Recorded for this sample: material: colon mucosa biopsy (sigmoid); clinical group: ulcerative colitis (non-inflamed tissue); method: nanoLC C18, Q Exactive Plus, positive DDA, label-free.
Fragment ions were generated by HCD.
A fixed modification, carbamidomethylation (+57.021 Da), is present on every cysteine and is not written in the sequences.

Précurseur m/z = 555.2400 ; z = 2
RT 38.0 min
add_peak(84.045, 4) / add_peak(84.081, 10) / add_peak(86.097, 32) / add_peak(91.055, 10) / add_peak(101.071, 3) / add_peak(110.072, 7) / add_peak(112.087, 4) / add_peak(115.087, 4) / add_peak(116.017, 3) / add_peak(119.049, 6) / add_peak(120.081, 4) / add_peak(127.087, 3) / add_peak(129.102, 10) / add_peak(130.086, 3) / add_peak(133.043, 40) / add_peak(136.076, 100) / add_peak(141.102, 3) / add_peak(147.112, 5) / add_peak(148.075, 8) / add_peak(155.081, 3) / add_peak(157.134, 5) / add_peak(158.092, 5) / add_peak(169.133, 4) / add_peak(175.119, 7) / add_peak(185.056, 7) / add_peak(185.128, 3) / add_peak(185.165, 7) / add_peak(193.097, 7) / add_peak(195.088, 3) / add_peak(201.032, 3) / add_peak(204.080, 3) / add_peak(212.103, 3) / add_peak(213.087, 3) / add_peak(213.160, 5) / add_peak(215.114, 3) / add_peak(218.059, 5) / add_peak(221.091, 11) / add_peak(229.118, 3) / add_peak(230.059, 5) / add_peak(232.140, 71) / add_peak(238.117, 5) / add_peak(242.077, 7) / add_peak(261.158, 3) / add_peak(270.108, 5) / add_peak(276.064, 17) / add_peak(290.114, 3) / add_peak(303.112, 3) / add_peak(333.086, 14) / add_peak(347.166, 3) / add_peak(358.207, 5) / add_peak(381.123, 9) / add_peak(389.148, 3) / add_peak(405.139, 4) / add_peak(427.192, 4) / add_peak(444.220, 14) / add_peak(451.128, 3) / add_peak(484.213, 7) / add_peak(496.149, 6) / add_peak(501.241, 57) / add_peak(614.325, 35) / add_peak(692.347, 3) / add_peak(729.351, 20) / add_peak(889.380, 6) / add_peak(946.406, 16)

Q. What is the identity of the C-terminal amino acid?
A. R (arginine).

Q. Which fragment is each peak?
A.
175.119: y1
232.140: y2
347.166: y3
444.220: y4
501.241: y5
614.325: y6
729.351: y7
889.380: y8
946.406: y9
221.091: b2
381.123: b3
496.149: b4
158.092: y1-NH3
215.114: y2-NH3
427.192: y4-NH3
484.213: y5-NH3
193.097: a2
127.087: internal GP-CO
155.081: internal GP
213.087: internal PD
218.059: internal GC
229.118: internal DL
270.108: internal GPD
276.064: internal CD
333.086: internal GCD
389.148: internal CDL
86.097: immonium L/I
112.087: immonium R-NH3
133.043: immonium C(cam)
136.076: immonium Y

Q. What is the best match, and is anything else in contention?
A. YGCDLGPDGR (confident)

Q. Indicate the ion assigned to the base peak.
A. The annotation at m/z 136.076 is immonium Y, which stands for the immonium ion of tyrosine.

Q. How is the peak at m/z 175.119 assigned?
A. The peak at m/z 175.119 is y1: the last residue (R), charge 1+.

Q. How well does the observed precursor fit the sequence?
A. The calculated m/z comes out at 555.2377, for an error of +4.2 ppm.

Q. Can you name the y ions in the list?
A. y1, y2, y3, y4, y5, y6, y7, y8 and y9.